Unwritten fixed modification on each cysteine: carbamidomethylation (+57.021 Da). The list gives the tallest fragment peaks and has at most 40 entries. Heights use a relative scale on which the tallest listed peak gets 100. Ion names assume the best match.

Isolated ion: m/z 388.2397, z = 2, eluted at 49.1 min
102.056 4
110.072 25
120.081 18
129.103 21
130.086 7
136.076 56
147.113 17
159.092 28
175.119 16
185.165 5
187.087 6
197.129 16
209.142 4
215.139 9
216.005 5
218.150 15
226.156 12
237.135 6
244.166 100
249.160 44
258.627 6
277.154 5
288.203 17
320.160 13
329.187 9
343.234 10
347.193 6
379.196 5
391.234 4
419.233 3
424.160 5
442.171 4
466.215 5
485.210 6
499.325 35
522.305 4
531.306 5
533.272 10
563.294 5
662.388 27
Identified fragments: y1 +K 147.113, y2 +P 244.166, y3 +V 343.234, y5 +GV 499.325, y6 +Y 662.388, b2 +IY 277.154, y1-H2O 129.103, y1-NH3 130.086, y2-H2O 226.156, a2 249.160, VP internal 197.129, YGV internal 320.160, Imm-Y 136.076
Leading candidate: IYGVVPK
Assignment confidence: 99%
Molecular formula: C38H62N8O9; Precursor error: +1.1 ppm; Explained intensity: 61%; Backbone bonds with an ion: 5 of 6; Organism: Mus musculus; Residues whose order the peaks leave open: G3-V4

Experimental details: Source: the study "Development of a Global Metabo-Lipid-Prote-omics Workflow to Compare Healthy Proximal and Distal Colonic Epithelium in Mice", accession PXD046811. Sampled organism(s): Mus musculus. Conditions of this sample: genotype: wild type; health: healthy. Protease: trypsin. Setup: Q Exactive HF-X, HCD.